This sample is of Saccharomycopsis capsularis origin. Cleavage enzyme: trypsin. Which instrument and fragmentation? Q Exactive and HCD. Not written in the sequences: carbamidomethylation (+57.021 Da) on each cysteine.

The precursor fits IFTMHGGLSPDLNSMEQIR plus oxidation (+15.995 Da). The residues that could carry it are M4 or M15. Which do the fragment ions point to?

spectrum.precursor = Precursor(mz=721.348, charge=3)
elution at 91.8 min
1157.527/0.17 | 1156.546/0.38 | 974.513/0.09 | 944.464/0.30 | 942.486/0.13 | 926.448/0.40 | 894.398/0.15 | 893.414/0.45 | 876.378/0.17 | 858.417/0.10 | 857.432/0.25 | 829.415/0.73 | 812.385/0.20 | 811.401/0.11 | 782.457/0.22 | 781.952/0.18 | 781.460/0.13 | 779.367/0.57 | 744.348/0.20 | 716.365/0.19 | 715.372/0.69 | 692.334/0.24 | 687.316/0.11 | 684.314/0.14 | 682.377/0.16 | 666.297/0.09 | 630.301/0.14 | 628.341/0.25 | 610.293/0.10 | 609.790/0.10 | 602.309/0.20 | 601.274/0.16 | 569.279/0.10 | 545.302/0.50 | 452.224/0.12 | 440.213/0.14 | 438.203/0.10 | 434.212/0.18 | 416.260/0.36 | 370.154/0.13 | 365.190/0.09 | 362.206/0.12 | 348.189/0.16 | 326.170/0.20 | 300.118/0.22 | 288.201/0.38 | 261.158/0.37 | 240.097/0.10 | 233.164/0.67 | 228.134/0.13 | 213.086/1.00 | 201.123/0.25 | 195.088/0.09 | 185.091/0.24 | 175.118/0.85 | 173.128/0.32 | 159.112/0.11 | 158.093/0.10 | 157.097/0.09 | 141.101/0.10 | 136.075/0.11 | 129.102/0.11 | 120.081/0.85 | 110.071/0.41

Site: M15. Peptide: IFTMHGGLSPDLNSM(ox)EQIR. Judged by y_6 at 779.367, y_7 at 893.414 and b_11 at 1156.546, the fit is to M15 and not to M4.

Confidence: high, 99%
Fragment assignments: {"175.118": "y_1", "288.201": "y_2", "416.260": "y_3", "545.302": "y_4", "692.334": "y_5", "779.367": "y_6", "893.414": "y_7", "609.790": "y_10^2", "261.158": "b_2", "362.206": "b_3", "630.301": "b_5", "687.316": "b_6", "744.348": "b_7", "857.432": "b_8", "944.464": "b_9", "1156.546": "b_11", "158.093": "y_1-17", "628.341": "y_5-64", "715.372": "y_6-64", "829.415": "y_7-64", "876.378": "y_7-17", "438.203": "y_7-18^2", "601.274": "y_10-17^2", "926.448": "b_9-18", "233.164": "a_2", "602.309": "a_5", "157.097": "internal-SP-28", "173.128": "internal-LS-28", "185.091": "internal-SP", "195.088": "internal-HG", "201.123": "internal-LS", "213.086": "internal-PD", "228.134": "internal-LN", "300.118": "internal-SPD", "326.170": "internal-PDL", "365.190": "internal-HGGL", "370.154": "internal-TMH", "440.213": "internal-PDLN", "110.071": "imm(H)", "120.081": "imm(F)", "610.293": "y_10^2 isotope"}